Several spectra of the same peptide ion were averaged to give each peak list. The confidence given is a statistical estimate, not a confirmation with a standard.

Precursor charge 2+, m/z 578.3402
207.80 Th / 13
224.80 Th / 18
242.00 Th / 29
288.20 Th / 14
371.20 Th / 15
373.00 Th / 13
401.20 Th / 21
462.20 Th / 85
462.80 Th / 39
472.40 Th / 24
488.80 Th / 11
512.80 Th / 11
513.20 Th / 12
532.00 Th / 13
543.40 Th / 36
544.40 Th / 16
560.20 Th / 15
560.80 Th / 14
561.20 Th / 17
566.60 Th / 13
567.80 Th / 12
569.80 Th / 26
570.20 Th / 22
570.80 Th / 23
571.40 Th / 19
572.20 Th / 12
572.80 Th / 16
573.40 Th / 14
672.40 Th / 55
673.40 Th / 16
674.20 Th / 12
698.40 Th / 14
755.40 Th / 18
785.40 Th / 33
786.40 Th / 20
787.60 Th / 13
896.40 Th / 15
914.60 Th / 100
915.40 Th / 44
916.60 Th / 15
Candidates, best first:
#1 LQELEAALLR - 0.99
Modifications: none; Formula: C51H90N14O16; Calculated monoisotopic mass: 1154.6659 Da; Share of listed intensity explained: 48%; Backbone bonds with an ion: 7 of 9
Peak identities:
| m/z | ion |
|---|---|
| 914.60 | y8 |
| 672.40 | y6 |
| 915.40 | y8 M+1 |
| 543.40 | y5 |
| 785.40 | y7 |
| 242.00 | b2 |
| 472.40 | y4 |
| 401.20 | y3 |
| 786.40 | y7 M+1 |
| 755.40 | b7 |
| 673.40 | y6 M+1 |
| 544.40 | y5 M+1 |
| 371.20 | b3 |
| 288.20 | y2 |

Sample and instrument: The analysed material came from Danio rerio. Precursors were fragmented using CID. Expect fragment mass errors of up to 0.5 m/z.